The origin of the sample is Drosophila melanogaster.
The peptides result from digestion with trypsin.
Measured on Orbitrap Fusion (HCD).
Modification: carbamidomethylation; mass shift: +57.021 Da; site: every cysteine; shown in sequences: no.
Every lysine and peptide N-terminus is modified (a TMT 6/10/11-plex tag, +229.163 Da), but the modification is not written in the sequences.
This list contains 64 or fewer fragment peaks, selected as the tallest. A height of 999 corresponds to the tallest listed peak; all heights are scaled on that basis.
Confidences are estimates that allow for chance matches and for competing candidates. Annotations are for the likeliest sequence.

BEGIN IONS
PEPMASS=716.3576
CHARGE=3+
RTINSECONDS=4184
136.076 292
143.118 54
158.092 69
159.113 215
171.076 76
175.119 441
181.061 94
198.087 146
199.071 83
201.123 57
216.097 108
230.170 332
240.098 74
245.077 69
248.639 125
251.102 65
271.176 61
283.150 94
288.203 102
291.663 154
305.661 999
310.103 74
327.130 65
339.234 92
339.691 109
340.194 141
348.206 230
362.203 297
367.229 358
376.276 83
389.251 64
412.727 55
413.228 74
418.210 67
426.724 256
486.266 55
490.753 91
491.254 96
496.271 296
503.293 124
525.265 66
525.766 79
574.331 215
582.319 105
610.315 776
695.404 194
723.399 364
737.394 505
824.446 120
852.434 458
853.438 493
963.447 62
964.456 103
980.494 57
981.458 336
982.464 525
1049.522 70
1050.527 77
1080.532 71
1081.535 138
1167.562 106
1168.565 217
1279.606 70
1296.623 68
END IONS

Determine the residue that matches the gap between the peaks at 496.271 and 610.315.
A residue mass of 114.043, that of asparagine (N), matches the observed gap of 114.044.

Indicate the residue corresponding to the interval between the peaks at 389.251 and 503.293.
The spacing of 114.042 matches asparagine (N), whose residue mass is 114.043.

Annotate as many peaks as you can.
136.076 immonium Y, 158.092 y1-NH3, 175.119 y1, 198.087 internal QS-H2O, 216.097 internal QS, 230.170 cleaved tag, 245.077 internal ED, 248.639 b2^2+, 271.176 y2-NH3, 288.203 y2, 305.661 b3^2+, 339.234 a1, 362.203 b4^2+, 367.229 b1, 389.251 y3, 418.210 b5-NH3^2+, 426.724 b5^2+, 486.266 y4-NH3, 490.753 b6^2+, 491.254 b6^2+ isotope, 496.271 b2, 503.293 y4, 525.265 b7-H2O^2+, 525.766 b7-H2O^2+ isotope, 574.331 y5, 582.319 a3, 610.315 b3, 695.404 a4, 723.399 b4, 737.394 y6, 824.446 a5, 852.434 b5, 853.438 b5 isotope, 963.447 y8-H2O, 980.494 b6, 981.458 y8, 1049.522 b7-H2O, 1050.527 b7-H2O isotope, 1080.532 y9, 1167.562 y10

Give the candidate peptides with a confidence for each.
HENLEQSVEDYANTIR
Reliability: almost certain, 99%

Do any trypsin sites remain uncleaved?
None were missed.